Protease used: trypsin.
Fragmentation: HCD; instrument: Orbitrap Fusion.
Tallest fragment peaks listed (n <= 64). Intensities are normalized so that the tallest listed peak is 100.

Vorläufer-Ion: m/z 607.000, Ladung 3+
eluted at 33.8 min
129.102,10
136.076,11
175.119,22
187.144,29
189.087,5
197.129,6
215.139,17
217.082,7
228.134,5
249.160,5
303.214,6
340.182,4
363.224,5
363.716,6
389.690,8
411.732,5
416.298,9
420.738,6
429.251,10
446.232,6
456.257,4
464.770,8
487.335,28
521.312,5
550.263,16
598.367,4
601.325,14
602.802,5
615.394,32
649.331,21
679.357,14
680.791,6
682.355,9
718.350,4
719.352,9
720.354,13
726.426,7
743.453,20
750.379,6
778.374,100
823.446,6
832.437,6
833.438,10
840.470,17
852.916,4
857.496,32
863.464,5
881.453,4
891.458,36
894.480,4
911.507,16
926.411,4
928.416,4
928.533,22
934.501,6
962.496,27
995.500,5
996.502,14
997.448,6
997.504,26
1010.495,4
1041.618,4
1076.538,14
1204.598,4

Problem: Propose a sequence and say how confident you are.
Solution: TRYEVEIANQQALKR
Chance of being right: 99%

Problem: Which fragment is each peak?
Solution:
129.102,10 unassigned
136.076,11 Y immonium
175.119,22 y1+
187.144,29 unassigned
189.087,5 unassigned
197.129,6 unassigned
215.139,17 unassigned
217.082,7 unassigned
228.134,5 unassigned
249.160,5 unassigned
303.214,6 y2+
340.182,4 unassigned
363.224,5 unassigned
363.716,6 y6-NH3++
389.690,8 b6++
411.732,5 unassigned
416.298,9 y3+
420.738,6 y7-NH3++
429.251,10 y7++
446.232,6 b7++
456.257,4 y8-NH3++
464.770,8 y8++
487.335,28 y4+
521.312,5 y9++
550.263,16 b4+
598.367,4 y5-NH3+
601.325,14 prec-NH3+++
602.802,5 b10++
615.394,32 y5+
649.331,21 b5+
679.357,14 unassigned
680.791,6 unassigned
682.355,9 unassigned
718.350,4 unassigned
719.352,9 unassigned
720.354,13 unassigned
726.426,7 y6-NH3+
743.453,20 y6+
750.379,6 b13-NH3++
778.374,100 b6+
823.446,6 unassigned
832.437,6 unassigned
833.438,10 unassigned
840.470,17 y7-NH3+
852.916,4 unassigned
857.496,32 y7+
863.464,5 a7+
881.453,4 unassigned
891.458,36 b7+
894.480,4 unassigned
911.507,16 y8-NH3+
926.411,4 unassigned
928.416,4 unassigned
928.533,22 y8+
934.501,6 a8+
962.496,27 b8+
995.500,5 unassigned
996.502,14 unassigned
997.448,6 unassigned
997.504,26 unassigned
1010.495,4 unassigned
1041.618,4 y9+
1076.538,14 b9+
1204.598,4 b10+

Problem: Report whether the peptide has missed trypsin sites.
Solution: Missed sites: 2, after R2 and K14.

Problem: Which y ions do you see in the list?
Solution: y1, y2, y3, y4, y5, y6, y7, y8 and y9.

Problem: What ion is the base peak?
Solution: The m/z 778.374 peak is b6+, meaning the first 6 residues (TRYEVE), charge 1+.